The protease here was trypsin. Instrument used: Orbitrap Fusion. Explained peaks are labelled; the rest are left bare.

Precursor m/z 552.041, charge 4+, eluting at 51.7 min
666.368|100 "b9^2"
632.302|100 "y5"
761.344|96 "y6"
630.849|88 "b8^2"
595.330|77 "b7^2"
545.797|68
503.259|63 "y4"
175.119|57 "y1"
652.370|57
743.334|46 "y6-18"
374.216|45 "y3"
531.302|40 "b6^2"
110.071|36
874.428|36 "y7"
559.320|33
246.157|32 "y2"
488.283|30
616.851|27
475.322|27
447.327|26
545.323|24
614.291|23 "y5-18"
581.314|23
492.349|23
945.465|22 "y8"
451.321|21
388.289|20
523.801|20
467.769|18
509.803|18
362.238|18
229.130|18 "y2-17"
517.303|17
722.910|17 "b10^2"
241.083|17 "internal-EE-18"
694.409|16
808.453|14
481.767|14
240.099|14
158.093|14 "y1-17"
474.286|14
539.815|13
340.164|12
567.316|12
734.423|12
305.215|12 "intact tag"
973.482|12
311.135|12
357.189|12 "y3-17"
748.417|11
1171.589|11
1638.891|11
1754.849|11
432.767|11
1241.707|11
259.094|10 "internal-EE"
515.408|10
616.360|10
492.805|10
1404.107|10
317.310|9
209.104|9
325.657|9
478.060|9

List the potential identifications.
VDEREK[+304.2071]QAALEEEQAR, 99%

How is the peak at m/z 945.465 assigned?
The peak at m/z 945.465 comes from y8, that is, the last 8 residues (ALEEEQAR), charge 1+.

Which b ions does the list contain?
b6, b7, b8, b9 and b10.